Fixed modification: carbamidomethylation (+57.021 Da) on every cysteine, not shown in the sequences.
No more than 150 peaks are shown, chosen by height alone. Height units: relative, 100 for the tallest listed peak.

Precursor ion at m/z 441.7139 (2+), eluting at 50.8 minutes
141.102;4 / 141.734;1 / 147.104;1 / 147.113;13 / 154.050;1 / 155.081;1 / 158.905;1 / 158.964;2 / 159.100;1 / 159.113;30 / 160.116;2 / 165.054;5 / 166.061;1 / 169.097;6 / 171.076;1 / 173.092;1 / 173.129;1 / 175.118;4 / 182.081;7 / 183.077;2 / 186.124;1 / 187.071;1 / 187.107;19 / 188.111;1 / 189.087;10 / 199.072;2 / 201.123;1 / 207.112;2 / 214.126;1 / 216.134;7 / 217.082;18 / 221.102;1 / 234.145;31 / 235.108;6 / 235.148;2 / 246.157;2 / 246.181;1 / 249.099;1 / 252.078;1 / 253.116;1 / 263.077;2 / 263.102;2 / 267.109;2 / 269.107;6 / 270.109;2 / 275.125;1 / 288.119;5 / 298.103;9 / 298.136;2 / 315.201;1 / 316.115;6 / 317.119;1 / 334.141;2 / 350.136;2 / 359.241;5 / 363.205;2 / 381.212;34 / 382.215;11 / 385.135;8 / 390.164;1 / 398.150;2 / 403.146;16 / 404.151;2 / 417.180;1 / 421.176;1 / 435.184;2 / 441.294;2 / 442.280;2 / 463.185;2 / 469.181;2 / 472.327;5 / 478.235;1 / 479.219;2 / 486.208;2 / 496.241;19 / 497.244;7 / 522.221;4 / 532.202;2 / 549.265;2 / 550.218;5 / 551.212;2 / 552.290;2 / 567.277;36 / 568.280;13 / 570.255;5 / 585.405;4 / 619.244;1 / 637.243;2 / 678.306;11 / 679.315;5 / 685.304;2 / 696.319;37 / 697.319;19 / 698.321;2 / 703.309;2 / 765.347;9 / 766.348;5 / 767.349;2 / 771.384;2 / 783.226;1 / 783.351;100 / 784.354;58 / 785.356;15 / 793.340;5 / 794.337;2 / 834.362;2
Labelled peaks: 147.11: y1; 234.15: y2; 381.21: y3; 496.24: y4; 567.28: y5; 696.32: y6; 783.35: y7; 187.11: b2; 216.13: y2-H2O; 363.21: y3-H2O; 549.27: y5-H2O; 678.31: y6-H2O; 765.35: y7-H2O; 169.10: b2-H2O; 298.14: b3-H2O; 159.11: a2; 187.07: internal AD; 189.09: internal SE-CO; 199.07: internal SE-H2O; 207.11: internal FS-CO; 217.08: internal SE; 235.11: internal FS; 263.10: internal DF; 270.11: internal SEA-H2O; 288.12: internal SEA; 298.10: internal EAD-H2O; 316.12: internal EAD; 334.14: internal ADF; 350.14: internal DFS; 403.15: internal SEAD; 463.19: internal EADF; 160.12: a2 13C; 188.11: b2 13C; 235.15: y2 13C; 317.12: internal EAD 13C; 382.22: y3 13C; 404.15: internal SEAD 13C; 497.24: y4 13C; 568.28: y5 13C; 679.32: y6-H2O 13C; 697.32: y6 13C; 698.32: y6 13C2; 766.35: y7-H2O 13C; 767.35: y7-H2O 13C2; 784.35: y7 13C; 785.36: y7 13C2
Likeliest peptide: VSEADFSK
Certainty: high
Theoretical neutral mass: 881.4131 Da | Precursor error: +0.2 ppm | Intensity explained: 81% | Bonds covered: 7 of 7 | Protein: HAS ABC exporter outer membrane component (has, Q6MKZ8) | Location: 218-225 | Order not shown by the fragments: none

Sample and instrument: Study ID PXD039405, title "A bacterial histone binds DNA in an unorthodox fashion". Experimental condition: organism: Bdellovibrio bacteriovorus; material: cells; extract: whole cell extract; method: Q Exactive, HCD, 120 min gradient. Proteins were cut into peptides with trypsin. Fragmentation used: HCD.